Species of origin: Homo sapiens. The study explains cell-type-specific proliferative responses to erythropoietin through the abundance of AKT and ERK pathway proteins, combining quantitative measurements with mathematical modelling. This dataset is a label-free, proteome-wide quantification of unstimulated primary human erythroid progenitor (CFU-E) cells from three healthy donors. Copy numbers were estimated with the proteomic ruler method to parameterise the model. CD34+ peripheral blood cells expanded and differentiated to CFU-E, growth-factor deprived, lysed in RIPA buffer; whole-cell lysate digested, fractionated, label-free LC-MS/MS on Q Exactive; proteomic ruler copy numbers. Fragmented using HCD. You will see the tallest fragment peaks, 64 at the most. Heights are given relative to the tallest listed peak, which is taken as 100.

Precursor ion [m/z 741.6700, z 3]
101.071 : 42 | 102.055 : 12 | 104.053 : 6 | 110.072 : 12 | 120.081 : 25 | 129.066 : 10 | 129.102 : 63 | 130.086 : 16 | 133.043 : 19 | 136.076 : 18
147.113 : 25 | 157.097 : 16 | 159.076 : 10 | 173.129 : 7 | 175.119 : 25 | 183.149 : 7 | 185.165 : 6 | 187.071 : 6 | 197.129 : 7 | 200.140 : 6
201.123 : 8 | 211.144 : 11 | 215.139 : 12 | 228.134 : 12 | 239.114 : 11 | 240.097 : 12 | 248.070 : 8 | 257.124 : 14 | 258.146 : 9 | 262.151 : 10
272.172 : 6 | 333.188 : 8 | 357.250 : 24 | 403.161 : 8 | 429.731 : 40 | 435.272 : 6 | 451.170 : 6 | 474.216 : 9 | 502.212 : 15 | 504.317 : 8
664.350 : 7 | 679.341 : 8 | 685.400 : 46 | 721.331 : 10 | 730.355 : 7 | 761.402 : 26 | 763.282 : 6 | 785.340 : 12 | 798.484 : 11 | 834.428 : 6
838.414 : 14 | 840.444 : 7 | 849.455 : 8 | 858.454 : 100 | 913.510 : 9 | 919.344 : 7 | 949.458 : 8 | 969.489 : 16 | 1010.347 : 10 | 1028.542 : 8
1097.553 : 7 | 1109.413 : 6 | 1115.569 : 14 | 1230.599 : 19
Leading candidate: TGVN[Deamidated]C[Carbamidomethyl]ETSC[Carbamidomethyl]VQQPPC[Carbamidomethyl]FPLK
Certainty: 0.50
Next best: TGVNC[Carbamidomethyl]ETSC[Carbamidomethyl]VQ[Deamidated]QPPC[Carbamidomethyl]FPLK (0.40); TGVNC[Carbamidomethyl]ETSC[Carbamidomethyl]VQQ[Deamidated]PPC[Carbamidomethyl]FPLK (0.10)
Protein match: Myeloperoxidase (MPO, P05164); Taxon: Homo sapiens; Measured neutral mass: 2221.988 Da
Peak assignments, taking the likeliest candidate: imm Q = 101.07, imm E = 102.06, imm F = 120.08, y1-H2O = 129.10, y1-NH3 = 130.09, imm C(cam) = 133.04, y1 = 147.11, b2 = 159.08, b3 = 258.15, y3 = 357.25, y7++ = 429.73, int. PPC[Carbamidomethyl]F = 502.21, y4 = 504.32, y5 = 664.35, y6 = 761.40, y7 = 858.45, y8-NH3 = 969.49, b9 = 1010.35, y9-NH3 = 1097.55, b10 = 1109.41